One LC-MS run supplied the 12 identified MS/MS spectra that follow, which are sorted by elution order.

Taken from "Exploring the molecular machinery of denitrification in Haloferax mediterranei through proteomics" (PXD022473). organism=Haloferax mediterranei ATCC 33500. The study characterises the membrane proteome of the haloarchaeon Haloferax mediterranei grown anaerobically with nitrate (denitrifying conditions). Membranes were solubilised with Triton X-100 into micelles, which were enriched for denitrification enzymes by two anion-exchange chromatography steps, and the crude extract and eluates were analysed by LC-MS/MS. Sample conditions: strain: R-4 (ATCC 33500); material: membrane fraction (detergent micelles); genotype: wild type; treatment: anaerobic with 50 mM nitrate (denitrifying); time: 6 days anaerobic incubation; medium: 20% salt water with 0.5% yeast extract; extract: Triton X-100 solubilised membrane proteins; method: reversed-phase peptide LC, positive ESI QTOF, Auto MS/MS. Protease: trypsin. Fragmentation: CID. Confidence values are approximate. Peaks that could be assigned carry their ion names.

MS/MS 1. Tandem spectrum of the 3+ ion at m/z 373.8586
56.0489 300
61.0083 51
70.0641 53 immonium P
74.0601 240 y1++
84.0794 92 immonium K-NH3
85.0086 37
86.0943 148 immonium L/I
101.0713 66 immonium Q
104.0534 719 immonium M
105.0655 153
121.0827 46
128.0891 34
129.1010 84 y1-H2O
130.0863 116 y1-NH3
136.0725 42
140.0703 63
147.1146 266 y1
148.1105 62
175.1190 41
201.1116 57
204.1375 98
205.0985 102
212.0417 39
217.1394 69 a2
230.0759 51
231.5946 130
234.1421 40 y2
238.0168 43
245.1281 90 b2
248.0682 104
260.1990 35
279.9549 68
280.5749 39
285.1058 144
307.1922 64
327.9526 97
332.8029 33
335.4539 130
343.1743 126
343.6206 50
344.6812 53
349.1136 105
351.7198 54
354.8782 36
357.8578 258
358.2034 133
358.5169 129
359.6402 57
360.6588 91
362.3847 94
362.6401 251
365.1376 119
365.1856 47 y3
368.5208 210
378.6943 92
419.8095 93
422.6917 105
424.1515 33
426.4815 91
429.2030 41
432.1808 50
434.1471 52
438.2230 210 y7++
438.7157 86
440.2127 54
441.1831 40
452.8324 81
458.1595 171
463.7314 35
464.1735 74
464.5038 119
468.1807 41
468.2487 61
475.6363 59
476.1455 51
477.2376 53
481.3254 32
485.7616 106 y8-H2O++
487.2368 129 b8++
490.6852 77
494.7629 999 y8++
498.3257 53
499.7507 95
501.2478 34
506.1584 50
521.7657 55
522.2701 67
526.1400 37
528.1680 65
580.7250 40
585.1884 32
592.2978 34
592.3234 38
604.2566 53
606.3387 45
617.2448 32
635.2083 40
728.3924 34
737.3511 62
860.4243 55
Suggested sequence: MLRPEQMSK
P(correct): 95%
Competing matches: -

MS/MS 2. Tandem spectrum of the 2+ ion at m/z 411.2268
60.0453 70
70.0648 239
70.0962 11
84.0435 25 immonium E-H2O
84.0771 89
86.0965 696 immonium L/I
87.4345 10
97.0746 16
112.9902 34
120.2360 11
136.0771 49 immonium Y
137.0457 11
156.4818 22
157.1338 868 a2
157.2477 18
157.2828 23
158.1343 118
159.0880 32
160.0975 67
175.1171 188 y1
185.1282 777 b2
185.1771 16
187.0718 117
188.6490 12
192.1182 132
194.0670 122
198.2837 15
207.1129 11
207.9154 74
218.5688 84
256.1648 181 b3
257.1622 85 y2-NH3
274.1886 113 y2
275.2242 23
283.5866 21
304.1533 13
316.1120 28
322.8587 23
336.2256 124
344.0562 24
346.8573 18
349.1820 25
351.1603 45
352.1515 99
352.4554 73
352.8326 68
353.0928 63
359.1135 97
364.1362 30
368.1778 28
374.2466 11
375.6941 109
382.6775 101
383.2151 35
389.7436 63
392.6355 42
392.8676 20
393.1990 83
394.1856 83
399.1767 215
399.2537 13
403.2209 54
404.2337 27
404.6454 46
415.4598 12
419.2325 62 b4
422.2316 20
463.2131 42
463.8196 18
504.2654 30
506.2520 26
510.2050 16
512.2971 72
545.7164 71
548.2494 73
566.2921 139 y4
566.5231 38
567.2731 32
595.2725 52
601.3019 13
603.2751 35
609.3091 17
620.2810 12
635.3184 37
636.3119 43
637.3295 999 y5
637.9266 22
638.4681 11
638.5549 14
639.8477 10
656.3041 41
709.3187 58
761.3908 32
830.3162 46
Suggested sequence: AIAYEVR
P(correct): 90%
Competing matches: -

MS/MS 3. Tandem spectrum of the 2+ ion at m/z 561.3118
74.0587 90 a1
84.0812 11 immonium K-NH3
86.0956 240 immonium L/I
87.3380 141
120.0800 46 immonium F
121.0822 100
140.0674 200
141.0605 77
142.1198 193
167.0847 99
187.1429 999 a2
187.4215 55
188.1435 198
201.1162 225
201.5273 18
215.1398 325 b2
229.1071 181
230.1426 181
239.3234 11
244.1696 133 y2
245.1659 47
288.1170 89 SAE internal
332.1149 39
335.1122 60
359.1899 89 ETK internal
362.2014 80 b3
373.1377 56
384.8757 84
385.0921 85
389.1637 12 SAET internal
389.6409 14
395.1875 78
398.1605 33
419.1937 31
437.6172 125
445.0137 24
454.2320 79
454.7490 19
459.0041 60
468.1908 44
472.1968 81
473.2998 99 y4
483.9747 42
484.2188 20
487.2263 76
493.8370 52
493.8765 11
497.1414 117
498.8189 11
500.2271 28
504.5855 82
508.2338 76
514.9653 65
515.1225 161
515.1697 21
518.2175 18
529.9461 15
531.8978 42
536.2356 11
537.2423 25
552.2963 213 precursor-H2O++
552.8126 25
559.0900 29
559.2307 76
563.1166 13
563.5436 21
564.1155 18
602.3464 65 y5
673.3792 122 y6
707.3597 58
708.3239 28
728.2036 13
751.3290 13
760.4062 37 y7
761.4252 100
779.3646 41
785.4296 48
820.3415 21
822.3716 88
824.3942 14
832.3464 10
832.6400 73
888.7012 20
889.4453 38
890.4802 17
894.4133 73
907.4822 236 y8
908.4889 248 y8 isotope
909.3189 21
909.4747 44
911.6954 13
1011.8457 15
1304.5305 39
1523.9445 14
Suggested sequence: TIFSAETKPK
P(correct): 99%
Competing matches: -

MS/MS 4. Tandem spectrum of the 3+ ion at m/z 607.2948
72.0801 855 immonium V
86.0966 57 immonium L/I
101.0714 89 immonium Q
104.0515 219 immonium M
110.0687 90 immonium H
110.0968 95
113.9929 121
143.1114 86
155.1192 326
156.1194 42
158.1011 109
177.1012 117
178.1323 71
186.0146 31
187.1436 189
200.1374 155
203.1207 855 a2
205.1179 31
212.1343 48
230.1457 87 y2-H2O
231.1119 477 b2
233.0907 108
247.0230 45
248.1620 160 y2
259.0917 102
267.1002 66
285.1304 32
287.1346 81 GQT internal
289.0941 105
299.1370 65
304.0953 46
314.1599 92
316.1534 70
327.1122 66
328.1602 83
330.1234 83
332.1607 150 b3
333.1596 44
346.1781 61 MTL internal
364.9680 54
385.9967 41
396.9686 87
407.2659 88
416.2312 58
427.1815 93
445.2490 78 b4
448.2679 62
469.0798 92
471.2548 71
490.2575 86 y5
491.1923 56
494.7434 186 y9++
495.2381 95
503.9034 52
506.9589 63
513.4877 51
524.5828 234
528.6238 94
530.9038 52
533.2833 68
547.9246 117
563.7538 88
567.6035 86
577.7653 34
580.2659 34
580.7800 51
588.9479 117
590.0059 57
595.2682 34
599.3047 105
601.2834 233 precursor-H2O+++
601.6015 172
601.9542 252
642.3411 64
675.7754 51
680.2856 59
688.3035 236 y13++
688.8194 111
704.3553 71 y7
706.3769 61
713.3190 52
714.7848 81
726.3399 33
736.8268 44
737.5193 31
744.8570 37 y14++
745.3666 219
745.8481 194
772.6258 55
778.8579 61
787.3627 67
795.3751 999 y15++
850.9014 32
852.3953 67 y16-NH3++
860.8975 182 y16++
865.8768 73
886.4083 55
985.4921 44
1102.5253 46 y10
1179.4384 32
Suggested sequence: VMTLSEGNHFVDGGQTK
P(correct): 90%
Competing matches: -

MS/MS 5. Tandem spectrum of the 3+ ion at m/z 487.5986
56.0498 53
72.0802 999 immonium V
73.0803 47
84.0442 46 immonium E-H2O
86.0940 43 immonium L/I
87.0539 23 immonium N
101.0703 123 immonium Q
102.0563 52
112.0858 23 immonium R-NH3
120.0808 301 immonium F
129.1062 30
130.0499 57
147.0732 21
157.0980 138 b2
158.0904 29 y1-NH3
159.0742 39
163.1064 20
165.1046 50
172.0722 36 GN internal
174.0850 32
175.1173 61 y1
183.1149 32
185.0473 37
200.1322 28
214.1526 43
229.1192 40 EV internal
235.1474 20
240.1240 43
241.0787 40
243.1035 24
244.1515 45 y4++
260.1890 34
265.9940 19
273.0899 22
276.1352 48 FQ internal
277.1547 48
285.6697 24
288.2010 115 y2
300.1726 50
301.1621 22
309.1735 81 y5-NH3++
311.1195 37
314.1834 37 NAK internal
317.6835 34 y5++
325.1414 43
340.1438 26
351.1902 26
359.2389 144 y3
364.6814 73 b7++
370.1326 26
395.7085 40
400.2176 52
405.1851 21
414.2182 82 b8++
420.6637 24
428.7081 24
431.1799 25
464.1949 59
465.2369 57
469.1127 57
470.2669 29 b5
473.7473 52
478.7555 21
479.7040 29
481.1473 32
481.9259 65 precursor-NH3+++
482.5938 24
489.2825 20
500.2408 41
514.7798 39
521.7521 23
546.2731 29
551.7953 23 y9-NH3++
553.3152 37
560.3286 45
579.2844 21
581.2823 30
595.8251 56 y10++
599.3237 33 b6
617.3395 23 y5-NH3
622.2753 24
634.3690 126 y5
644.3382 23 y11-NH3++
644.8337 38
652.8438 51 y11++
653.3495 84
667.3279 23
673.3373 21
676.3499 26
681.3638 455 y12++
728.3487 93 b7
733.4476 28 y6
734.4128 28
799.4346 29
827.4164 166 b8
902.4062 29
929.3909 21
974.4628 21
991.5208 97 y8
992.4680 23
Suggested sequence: VGNAKEEVFQALR
P(correct): 99%
Competing matches: -

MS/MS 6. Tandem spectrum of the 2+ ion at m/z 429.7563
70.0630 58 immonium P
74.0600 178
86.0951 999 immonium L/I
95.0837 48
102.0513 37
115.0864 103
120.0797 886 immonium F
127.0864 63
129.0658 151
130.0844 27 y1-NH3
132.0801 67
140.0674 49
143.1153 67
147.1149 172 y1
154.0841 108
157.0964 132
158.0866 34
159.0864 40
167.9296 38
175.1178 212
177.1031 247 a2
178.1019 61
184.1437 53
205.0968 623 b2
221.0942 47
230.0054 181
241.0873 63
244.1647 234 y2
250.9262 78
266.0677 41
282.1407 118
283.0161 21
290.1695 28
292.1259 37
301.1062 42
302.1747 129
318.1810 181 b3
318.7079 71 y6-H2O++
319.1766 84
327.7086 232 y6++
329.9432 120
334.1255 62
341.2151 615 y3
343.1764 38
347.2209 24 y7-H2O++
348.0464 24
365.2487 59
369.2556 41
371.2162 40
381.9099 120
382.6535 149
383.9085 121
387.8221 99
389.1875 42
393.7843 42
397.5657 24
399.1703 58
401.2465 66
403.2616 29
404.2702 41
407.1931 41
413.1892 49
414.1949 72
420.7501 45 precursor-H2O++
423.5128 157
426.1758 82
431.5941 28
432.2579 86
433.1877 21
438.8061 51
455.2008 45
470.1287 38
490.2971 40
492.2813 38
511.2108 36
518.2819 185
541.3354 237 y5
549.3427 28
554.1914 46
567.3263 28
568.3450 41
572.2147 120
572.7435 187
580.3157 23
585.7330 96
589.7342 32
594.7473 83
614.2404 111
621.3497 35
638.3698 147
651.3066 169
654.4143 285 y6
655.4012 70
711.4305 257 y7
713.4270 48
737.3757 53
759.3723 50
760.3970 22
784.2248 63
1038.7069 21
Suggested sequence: FGLLSPPK
P(correct): 98%
Competing matches: -

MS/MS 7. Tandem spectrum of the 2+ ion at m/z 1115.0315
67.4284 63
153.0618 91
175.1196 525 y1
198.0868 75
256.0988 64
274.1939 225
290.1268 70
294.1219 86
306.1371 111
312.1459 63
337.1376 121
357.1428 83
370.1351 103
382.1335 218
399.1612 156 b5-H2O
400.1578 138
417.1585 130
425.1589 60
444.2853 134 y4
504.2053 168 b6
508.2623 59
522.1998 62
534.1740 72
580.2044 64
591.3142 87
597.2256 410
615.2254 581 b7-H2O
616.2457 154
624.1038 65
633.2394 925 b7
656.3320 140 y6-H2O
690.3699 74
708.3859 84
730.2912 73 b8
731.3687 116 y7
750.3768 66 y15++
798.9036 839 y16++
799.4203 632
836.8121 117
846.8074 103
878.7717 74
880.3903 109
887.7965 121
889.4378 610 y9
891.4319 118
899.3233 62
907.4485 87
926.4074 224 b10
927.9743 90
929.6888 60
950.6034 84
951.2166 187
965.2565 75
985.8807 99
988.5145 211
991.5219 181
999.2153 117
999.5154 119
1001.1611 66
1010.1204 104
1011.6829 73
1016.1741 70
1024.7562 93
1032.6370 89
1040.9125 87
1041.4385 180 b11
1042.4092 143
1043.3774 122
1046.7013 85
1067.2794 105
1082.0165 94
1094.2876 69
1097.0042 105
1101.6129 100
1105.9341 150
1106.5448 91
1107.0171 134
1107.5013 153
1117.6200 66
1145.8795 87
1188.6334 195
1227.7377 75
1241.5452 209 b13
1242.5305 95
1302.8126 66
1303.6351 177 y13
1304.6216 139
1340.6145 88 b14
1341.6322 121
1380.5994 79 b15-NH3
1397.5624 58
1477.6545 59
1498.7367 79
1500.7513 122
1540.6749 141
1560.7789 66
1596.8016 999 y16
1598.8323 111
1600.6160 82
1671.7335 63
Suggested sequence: SGSGQSEPPVDSIVGTGDDGIVR
P(correct): 90%
Competing matches: -

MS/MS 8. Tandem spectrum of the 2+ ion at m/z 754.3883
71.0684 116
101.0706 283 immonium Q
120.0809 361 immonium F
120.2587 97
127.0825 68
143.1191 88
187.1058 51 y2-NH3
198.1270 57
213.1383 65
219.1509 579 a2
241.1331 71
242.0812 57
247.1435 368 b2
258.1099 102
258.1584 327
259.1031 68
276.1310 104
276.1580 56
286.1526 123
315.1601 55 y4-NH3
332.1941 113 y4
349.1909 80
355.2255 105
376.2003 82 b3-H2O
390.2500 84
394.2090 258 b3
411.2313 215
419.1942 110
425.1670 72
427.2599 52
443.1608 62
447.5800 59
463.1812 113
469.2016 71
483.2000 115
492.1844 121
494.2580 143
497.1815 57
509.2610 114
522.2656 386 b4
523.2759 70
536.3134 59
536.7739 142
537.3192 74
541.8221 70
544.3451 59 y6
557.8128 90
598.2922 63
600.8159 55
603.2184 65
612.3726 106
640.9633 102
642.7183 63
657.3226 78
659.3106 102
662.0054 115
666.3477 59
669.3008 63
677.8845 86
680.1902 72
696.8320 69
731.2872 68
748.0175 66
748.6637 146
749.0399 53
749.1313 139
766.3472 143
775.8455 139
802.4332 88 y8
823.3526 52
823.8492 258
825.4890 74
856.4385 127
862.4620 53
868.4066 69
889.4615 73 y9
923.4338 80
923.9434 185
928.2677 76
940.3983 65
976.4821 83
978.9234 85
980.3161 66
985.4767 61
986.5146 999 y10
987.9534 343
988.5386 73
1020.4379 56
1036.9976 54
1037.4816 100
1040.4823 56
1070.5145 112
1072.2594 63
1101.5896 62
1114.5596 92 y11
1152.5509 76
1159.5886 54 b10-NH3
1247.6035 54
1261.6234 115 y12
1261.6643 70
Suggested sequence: VFFQPSEELVAGGK
P(correct): 99%
Competing matches: -

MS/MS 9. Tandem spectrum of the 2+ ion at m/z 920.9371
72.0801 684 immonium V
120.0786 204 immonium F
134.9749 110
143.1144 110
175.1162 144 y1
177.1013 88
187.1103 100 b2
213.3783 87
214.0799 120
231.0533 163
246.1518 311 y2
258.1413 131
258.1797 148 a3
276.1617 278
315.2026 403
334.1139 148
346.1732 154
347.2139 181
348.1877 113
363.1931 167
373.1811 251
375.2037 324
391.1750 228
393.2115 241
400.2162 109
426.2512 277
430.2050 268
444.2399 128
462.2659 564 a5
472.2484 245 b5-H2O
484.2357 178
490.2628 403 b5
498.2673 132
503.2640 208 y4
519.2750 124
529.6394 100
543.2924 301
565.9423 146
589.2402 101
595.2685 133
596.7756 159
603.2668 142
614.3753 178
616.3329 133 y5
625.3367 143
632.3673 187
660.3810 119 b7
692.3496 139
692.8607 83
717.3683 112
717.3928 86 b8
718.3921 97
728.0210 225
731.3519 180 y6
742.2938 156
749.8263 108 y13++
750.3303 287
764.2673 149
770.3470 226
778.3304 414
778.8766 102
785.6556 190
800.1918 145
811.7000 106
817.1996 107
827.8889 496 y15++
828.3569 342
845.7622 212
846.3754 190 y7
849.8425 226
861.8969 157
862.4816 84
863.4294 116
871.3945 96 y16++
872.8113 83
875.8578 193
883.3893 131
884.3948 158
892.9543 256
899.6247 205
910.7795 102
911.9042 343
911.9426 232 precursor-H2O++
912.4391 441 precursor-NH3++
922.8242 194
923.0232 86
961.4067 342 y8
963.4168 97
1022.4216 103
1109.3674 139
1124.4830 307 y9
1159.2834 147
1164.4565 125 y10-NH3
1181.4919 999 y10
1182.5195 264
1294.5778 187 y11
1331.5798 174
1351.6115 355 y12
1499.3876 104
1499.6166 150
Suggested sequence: VSVGFGIGYDDDIEQAR
P(correct): 99%
Competing matches: -

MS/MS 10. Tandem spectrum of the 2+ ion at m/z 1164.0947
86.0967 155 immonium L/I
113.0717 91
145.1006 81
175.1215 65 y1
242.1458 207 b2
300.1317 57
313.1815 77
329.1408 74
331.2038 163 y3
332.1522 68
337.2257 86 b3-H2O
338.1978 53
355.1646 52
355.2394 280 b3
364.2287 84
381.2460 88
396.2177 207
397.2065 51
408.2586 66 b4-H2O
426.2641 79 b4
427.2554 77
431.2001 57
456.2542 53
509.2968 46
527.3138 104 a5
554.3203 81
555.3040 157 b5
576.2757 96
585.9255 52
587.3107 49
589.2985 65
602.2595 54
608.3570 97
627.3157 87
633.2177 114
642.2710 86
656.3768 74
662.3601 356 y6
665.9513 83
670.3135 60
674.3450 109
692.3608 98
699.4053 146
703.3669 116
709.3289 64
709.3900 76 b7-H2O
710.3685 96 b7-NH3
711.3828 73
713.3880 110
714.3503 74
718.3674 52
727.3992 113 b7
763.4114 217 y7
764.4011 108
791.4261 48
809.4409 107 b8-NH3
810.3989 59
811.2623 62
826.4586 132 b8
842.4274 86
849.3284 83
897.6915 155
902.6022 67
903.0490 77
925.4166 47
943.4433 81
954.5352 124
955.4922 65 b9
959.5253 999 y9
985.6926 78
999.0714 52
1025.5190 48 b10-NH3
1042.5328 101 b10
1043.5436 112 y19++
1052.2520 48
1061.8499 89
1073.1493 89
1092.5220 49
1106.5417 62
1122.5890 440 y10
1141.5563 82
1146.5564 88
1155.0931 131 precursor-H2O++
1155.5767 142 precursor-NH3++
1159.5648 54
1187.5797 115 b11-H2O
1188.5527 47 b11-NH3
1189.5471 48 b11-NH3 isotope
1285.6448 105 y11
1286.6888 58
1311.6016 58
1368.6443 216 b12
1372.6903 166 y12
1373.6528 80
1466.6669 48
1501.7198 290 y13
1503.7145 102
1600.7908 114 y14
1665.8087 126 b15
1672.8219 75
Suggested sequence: QLIAETAVESYYPVTPYAGVR
P(correct): 99%
Competing matches: -

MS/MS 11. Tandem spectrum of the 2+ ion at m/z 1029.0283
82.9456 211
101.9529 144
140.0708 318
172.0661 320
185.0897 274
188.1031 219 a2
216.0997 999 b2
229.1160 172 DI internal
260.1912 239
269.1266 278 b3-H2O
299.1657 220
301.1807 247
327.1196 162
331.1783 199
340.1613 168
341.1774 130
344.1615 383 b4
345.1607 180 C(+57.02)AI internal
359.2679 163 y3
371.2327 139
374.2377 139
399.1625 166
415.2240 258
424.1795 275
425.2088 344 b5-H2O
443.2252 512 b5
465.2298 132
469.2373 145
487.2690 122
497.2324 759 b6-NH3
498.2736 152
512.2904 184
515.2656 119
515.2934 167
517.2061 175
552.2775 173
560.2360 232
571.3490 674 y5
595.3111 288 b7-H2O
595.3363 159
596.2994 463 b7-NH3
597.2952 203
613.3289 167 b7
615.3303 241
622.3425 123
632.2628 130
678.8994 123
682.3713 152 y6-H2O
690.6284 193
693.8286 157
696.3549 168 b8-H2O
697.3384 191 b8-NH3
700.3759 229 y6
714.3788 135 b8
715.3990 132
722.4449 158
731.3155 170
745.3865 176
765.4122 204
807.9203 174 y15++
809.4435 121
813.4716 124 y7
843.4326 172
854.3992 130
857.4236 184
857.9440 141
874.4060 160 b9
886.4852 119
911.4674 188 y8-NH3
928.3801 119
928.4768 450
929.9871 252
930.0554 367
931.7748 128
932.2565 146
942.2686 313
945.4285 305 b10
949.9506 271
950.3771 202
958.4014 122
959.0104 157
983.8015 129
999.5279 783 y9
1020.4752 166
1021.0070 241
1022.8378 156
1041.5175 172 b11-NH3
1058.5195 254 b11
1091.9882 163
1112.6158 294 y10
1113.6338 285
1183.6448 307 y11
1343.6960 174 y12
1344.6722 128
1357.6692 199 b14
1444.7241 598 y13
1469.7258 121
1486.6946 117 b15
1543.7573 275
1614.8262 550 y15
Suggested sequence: NTAGVAVTC(+57.02)AIADIEPDVIK
P(correct): 99%
Competing matches: -

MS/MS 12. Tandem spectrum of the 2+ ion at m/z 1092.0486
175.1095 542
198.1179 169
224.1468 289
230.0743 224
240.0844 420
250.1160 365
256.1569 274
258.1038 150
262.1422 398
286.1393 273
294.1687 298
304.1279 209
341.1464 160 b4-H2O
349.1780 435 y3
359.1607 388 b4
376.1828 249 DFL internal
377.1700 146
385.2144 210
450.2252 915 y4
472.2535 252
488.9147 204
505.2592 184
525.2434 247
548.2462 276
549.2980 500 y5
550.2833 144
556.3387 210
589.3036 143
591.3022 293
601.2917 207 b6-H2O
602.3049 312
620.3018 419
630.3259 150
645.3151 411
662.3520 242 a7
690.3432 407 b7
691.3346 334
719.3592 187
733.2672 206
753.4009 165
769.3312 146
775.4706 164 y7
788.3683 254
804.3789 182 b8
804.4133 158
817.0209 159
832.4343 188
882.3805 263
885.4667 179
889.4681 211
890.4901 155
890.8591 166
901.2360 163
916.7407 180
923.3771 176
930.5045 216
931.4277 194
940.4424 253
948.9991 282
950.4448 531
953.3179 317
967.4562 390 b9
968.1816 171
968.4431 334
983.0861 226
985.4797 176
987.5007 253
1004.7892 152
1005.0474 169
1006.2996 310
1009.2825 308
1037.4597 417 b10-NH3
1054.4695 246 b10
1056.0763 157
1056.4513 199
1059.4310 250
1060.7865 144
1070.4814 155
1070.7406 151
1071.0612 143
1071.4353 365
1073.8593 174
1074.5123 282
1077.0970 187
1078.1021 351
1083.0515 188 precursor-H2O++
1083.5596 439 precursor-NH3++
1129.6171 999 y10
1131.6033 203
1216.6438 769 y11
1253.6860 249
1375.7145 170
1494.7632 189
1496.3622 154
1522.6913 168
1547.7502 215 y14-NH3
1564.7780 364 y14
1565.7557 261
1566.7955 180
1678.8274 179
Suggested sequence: TAADFLANYSPEQILVTSSR
P(correct): 99%
Competing matches: -